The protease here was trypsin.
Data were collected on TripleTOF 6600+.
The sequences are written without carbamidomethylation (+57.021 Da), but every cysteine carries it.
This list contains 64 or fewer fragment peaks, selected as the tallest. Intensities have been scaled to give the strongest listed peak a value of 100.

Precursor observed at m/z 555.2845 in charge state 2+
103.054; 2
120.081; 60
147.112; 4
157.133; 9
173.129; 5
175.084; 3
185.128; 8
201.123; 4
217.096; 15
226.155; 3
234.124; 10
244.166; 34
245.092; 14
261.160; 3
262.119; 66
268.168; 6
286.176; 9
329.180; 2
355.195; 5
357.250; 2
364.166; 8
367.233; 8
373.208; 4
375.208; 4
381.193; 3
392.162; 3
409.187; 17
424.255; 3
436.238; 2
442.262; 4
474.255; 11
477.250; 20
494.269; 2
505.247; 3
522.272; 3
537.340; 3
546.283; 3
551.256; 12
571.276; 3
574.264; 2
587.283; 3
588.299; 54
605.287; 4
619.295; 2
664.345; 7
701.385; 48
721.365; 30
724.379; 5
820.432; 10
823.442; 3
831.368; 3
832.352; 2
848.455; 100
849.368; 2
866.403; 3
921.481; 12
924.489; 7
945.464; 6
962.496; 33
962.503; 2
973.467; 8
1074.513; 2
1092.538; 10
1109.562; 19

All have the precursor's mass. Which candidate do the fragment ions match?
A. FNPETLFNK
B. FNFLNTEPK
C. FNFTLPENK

Selected: B, FNFLNTEPK.

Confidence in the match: 0.99
Labelled peaks:
ion	m/z
imm F	120.081
y1+	147.112
y2-H2O+	226.155
a2+	234.124
y2+	244.166
b2-NH3+	245.092
int FL	261.160
b2+	262.119
int LNT	329.180
y3-H2O+	355.195
y3+	373.208
a3+	381.193
b3-NH3+	392.162
b3+	409.187
y4+	474.255
b4-NH3+	505.247
b4+	522.272
p-H2O++	546.283
y5-NH3+	571.276
y5+	588.299
y6+	701.385
y7+	848.455
b7+	866.403
y8+	962.496
p+	1109.562